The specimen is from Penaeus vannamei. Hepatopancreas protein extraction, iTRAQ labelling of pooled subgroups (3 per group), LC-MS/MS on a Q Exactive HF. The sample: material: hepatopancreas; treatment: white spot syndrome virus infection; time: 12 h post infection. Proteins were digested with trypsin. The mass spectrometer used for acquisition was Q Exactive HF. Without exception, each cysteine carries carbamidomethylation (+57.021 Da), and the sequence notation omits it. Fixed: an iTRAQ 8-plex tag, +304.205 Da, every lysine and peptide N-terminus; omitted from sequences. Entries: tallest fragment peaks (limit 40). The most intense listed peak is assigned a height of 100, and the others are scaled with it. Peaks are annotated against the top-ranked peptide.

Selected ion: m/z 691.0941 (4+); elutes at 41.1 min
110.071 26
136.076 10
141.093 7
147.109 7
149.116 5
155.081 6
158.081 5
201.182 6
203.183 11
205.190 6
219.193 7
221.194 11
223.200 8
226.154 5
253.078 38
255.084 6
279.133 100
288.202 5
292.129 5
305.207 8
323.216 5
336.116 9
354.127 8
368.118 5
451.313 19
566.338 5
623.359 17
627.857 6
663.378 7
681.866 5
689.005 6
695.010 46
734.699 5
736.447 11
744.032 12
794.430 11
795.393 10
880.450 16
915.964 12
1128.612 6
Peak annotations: Imm-H (110.071), Imm-Y (136.076), internal PG (155.081), y2 (279.133), b8^2 (627.857), b9^2 (663.378), b16^3 (695.010), b17^3 (744.032), b11^2 (794.430), b19^3 (795.393), b13^2 (880.450), b14^2 (915.964)
Possible sequences:
1) KGTGSGGTAFDGDAHDFPGVPY, probability 80%
2) other, probability 20%
Neutral mass: 2760.347 Da